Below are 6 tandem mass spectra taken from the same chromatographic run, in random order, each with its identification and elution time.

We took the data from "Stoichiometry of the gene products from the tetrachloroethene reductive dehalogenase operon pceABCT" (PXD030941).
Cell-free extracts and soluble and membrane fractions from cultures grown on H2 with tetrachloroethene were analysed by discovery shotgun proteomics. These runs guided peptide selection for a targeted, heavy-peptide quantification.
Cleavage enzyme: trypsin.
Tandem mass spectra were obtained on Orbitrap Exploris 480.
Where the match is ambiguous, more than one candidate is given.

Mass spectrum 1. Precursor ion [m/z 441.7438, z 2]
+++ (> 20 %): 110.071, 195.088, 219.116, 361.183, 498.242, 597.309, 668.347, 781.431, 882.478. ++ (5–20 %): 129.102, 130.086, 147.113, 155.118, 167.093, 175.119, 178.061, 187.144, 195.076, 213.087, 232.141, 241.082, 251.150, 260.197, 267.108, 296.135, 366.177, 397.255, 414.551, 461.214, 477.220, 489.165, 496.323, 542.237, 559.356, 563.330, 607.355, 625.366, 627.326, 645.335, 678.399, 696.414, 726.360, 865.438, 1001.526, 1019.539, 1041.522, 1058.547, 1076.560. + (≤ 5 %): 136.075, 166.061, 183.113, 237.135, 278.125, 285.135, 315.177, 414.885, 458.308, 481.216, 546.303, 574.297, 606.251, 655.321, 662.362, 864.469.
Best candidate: TIAVHEGR [99%]
Interpreted peaks:
imm(H) 110.071
y1 175.119
a2 187.144
y2 232.141
internal VH 237.135
internal HE 267.108
y3 361.183
internal VHE 366.177
y4-17 481.216
y4 498.242
y5 597.309
y6 668.347
y7 781.431
prec 882.478
RT: 35.0 min

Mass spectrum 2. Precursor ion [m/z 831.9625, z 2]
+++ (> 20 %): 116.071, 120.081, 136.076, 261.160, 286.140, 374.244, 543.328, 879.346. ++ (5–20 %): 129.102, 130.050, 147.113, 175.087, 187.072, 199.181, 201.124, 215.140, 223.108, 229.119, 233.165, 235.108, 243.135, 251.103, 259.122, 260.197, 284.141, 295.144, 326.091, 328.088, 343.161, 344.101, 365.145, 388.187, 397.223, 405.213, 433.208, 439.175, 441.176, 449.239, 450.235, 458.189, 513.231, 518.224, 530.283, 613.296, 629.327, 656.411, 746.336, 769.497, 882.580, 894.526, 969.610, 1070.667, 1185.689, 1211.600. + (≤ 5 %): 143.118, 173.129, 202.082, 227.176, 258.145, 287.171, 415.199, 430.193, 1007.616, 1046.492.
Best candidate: YSGGLDTSIIIPWLK [99%]
Interpreted peaks:
y1-18 129.102
imm(Y) 136.076
y1 147.113
internal SGG 202.082
a2 223.108
b2 251.103
y2 260.197
internal GLD 286.140
internal GGLD 343.161
b4 365.145
internal IPW 397.223
y4 543.328
y5 656.411
y6 769.497
y7 882.580
y8 969.610
y9 1070.667
y10 1185.689
RT: 75.8 min

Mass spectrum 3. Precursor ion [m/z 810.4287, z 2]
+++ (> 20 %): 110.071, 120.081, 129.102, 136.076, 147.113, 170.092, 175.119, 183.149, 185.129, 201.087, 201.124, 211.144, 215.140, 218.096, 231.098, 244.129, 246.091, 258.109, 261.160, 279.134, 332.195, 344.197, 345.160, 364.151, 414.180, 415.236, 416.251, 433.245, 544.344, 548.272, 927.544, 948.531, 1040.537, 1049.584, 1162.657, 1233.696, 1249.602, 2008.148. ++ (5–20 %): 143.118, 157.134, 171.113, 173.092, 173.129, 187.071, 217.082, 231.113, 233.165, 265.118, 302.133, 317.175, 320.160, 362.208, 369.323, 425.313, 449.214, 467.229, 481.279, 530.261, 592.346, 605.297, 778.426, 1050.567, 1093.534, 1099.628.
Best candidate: AEGEALTGLWFIGQK [99%]
Interpreted peaks:
imm(F) 120.081
y1-18 129.102
y1 147.113
a2 173.092
b2 201.087
b3 258.109
y3 332.195
y5 592.346
y6 778.426
y8 948.531
y9 1049.584
y10 1162.657
y11 1233.696
RT: 72.3 min

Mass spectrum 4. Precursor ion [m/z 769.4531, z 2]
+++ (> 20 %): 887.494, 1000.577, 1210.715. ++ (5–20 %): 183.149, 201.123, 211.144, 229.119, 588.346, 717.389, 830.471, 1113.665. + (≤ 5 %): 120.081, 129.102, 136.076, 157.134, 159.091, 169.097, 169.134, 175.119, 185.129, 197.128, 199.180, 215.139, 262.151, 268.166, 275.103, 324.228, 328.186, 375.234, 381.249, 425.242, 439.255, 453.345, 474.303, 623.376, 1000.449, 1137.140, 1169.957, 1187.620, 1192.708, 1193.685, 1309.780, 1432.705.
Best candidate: DIVPLLGLENVLSR [99%]
Interpreted peaks:
internal VP-28 169.134
y1 175.119
internal PL-28 183.149
internal VP 197.128
a2 201.123
internal PL 211.144
b2 229.119
y2 262.151
internal PLL 324.228
b3 328.186
y3 375.234
internal PLLG 381.249
b4 425.242
y4 474.303
y5 588.346
internal PLLGLE 623.376
y6 717.389
y7 830.471
y8 887.494
y9 1000.577
y10 1113.665
y11-18 1192.708
y11-17 1193.685
y11 1210.715
y12 1309.780
RT: 77.8 min

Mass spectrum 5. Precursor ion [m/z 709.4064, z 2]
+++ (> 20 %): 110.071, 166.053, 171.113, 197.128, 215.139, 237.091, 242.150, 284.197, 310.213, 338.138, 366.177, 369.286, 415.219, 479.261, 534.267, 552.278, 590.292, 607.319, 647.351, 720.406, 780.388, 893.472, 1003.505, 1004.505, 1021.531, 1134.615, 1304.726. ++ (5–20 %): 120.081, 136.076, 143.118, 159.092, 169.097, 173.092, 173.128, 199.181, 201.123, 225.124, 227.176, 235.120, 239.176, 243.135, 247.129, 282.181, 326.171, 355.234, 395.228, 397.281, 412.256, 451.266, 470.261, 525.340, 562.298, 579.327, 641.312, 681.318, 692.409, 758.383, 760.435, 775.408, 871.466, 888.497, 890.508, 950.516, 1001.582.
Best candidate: IGIIQIVEHPALD [99%]
Interpreted peaks:
imm(H) 110.071
a2 143.118
internal PA 169.097
b2 171.113
internal II-28 199.181
internal II 227.176
internal HP 235.120
internal IQ 242.150
y2 247.129
internal PAL 282.181
b3 284.197
internal IIQ 355.234
internal VEH 366.177
a4 369.286
b4 397.281
internal GIIQ 412.256
y4 415.219
internal QIVE 470.261
internal IVEH 479.261
b5 525.340
y5-18 534.267
y5 552.278
y6 681.318
y7 780.388
y8 893.472
y9-17 1004.505
y9 1021.531
y10 1134.615
y12 1304.726
RT: 70.8 min

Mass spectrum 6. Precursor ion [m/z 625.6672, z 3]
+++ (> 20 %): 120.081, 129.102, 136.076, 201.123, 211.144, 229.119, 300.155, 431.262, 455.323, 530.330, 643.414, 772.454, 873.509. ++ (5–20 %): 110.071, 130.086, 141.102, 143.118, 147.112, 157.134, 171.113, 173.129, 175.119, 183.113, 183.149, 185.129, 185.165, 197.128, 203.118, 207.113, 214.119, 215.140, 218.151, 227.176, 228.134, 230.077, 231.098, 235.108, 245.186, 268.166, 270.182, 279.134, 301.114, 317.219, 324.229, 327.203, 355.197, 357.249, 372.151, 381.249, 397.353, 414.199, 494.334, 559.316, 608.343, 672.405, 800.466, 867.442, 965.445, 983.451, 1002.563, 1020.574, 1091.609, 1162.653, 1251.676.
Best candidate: DLAINDAAAFTELVNVAK [99%]
Interpreted peaks:
imm(F) 120.081
y1-18 129.102
y1-17 130.086
internal VA-28 143.118
y1 147.112
internal LA-28 157.134
internal VA 171.113
internal LA 185.129
a2 201.123
internal VN 214.119
y2 218.151
internal IN 228.134
b2 229.119
internal ND 230.077
internal TE 231.098
b3 300.155
internal NDA 301.114
y3 317.219
internal LVN 327.203
internal NDAA 372.151
internal AIND 414.199
y4 431.262
y5 530.330
y12-18(2+) 608.343
y6 643.414
y7 772.454
y8 873.509
y9-18 1002.563
y9 1020.574
y10 1091.609
y11 1162.653
RT: 75.0 min